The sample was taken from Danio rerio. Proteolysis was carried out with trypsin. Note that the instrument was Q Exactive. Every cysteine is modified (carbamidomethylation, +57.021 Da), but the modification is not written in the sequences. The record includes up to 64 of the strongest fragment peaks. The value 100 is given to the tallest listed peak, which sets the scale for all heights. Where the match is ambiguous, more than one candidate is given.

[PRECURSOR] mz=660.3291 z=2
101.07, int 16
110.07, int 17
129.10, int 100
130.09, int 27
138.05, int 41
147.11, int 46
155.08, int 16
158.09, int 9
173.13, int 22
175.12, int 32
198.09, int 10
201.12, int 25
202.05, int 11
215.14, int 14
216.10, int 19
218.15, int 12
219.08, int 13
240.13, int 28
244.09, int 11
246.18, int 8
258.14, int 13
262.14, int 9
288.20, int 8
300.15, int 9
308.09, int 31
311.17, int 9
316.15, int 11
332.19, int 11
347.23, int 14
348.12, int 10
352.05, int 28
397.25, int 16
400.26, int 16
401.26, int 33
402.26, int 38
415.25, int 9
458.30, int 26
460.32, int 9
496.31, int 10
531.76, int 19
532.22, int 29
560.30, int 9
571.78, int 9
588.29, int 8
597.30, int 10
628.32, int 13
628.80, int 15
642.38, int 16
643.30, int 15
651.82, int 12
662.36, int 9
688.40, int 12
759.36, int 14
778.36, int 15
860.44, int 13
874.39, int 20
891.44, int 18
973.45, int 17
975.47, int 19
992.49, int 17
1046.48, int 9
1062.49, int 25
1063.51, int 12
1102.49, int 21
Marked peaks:
129.10	y1-H2O
130.09	y1-NH3
147.11	y1
201.12	y2-NH3
218.15	y2
240.13	b3-H2O
258.14	b3
316.15	int. LSD
332.19	y3
531.76	y10++
560.30	y5
588.29	y11++
688.40	y6
860.44	y8
975.47	y9
1102.49	b11
Top candidate: GSLSDGDKLDNAK
ID confidence: 99%
Molecular formula: C53H90N16O23
Theoretical neutral mass: 1318.6365 Da
Precursor mass error: +5.4 ppm
Backbone bonds with an ion: 9 of 12
Protein's organism: Danio rerio
Order not fixed by the main ion series: G1-S2, G6-D7, L9-D10